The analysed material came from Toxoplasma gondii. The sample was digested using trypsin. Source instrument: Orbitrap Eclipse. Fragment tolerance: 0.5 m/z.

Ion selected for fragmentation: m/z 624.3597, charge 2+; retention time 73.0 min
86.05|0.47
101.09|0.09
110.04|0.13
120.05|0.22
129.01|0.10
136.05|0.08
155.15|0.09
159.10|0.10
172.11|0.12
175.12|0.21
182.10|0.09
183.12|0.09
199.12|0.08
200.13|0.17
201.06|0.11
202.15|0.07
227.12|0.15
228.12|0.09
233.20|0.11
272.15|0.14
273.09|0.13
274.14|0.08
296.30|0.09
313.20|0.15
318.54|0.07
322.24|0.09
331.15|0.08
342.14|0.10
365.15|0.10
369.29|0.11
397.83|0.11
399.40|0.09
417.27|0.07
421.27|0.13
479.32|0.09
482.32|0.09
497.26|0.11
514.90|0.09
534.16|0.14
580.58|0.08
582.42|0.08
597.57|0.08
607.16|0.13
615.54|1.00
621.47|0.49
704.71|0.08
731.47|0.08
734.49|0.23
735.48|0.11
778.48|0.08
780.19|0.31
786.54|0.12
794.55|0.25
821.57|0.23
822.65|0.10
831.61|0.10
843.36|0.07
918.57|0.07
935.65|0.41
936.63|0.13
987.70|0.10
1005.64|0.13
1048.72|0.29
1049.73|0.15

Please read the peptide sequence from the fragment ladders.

Precursor m/z = 624.3597, charge = 2+, neutral mass = 1246.705 Da.

In the y series, reading runs from the C-terminus and begins at water plus a proton (19.018):
y1 175.12: +156.10 = R
y2 322.24: +147.12 = F
y3 421.27: +99.03 = V
y5 621.47: +200.20 = a gap that could be A + E, or L/I + S, or T + V
y6 734.49: +113.02 = L/I
y7 821.57: +87.08 = S
y8 935.65: +114.08 = N
y9 1048.72: +113.07 = L/I
What is left from the last y ion to MH+: 198.99 = a gap that could be A + K/Q

b ladder from the N-terminus, baseline proton = 1.007:
b2 200.13: +199.12 = a gap that could be A + K/Q
b3 313.20: +113.07 = L/I

Putting the steps together: (199.12 Da)LNSL(200.20 Da)VFR. This is not a full sequence. L stands for leucine or isoleucine, which have the same mass.

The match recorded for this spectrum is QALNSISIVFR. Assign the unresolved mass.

199.12 Da is QA, whose residues add up to 199.096.
200.20 Da is SI, whose residues add up to 200.116.
Peptide mass: 1246.703 Da (calculated).

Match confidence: 0.99
Ions assigned:
615.54,parent-H2O++
621.47,y5
86.05,imm. L/I
935.65,y8
1048.72,y9
821.57,y7
734.49,y6
120.05,imm. F
175.12,y1
200.13,b2
1049.73,y9 isotope
313.20,b3
421.27,y3
936.63,y8 isotope
172.11,a2
735.48,y6 isotope
497.26,b5-NH3
822.65,y7 isotope
322.24,y2
183.12,b2-NH3
101.09,a1
182.10,b2-H2O
918.57,y8-NH3